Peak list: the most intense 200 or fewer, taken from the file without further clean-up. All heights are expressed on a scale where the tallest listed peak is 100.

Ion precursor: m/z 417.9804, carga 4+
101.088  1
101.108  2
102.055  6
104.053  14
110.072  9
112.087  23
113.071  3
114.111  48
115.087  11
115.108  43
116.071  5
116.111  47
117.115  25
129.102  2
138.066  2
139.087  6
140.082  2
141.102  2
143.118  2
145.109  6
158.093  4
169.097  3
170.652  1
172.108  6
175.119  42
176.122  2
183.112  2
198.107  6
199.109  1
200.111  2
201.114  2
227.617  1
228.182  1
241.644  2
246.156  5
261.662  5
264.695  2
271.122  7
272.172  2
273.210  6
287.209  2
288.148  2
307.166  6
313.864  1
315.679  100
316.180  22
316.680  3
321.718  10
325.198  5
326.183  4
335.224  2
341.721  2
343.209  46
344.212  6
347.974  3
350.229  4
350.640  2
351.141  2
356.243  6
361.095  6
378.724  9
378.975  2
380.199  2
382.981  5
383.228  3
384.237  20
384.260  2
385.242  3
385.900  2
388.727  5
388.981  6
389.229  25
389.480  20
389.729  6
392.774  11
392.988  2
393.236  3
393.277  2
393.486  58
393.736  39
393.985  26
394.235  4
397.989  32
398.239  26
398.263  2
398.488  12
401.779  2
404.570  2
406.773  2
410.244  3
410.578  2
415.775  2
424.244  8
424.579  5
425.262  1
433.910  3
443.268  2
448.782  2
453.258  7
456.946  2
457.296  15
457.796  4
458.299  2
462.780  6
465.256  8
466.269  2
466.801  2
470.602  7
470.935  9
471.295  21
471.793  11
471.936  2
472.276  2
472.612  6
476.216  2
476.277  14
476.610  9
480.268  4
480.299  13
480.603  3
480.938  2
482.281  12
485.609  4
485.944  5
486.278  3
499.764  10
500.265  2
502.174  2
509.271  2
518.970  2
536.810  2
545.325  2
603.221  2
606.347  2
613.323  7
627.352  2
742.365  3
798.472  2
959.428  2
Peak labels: [(175.119, "y1"), (246.156, "y2"), (343.209, "y3"), (172.108, "y3^2+"), (315.679, "y5^2+"), (380.199, "y6^2+"), (465.256, "y8^2+"), (287.209, "b2^2+"), (158.093, "y1-17"), (325.198, "y3-18"), (326.183, "y3-17"), (482.281, "y4-17"), (241.644, "y4-17^2+"), (613.323, "y5-17"), (307.166, "y5-17^2+"), (742.365, "y6-17"), (499.764, "y9-98^2+"), (321.718, "b3-98^2+"), (350.229, "b4-98^2+"), (406.773, "b5-98^2+"), (471.295, "b6-98^2+"), (536.810, "b7-98^2+"), (393.486, "precursor-98^4+"), (141.102, "internal PA-28"), (169.097, "internal PA"), (288.148, "internal MR"), (102.055, "immonium E"), (104.053, "immonium M"), (112.087, "immonium R-17"), (145.109, "intact tag"), (114.111, "reporter"), (115.108, "reporter"), (116.111, "reporter"), (117.115, "reporter"), (176.122, "y1 isotope"), (316.180, "y5^2+ isotope"), (316.680, "y5^2+ 2nd isotope"), (344.212, "y3 isotope"), (393.736, "precursor-98^4+ isotope"), (393.985, "precursor-98^4+ 2nd isotope"), (394.235, "precursor-98^4+ 3rd isotope"), (471.793, "b6-98^2+ isotope"), (500.265, "y9-98^2+ isotope")]
Match: (itraq4)-RK(itraq4)S(ph)GLEMRPAR, 0.99
Mods: an iTRAQ 4-plex tag on the N-terminus, an iTRAQ 4-plex tag on K2 and phosphorylation on S3
Share of listed intensity explained: 59%
Cleavages seen: 7 of 10
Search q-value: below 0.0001
Source protein: Sorbin and SH3 domain-containing protein 1 (Sorbs1, Q62417)
Taxon: Mus musculus
Precursor neutral mass: 1667.892 Da
Stretches of unproven order: R1-K2, G4-L5, M7-R8

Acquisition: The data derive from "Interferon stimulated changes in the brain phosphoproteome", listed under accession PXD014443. The origin of the sample is Mus musculus. Experimental condition: material: primary astrocytes; extract: singly phosphorylated peptides; fraction: 2. Digestion protease: trypsin. Spectra were acquired on Q Exactive.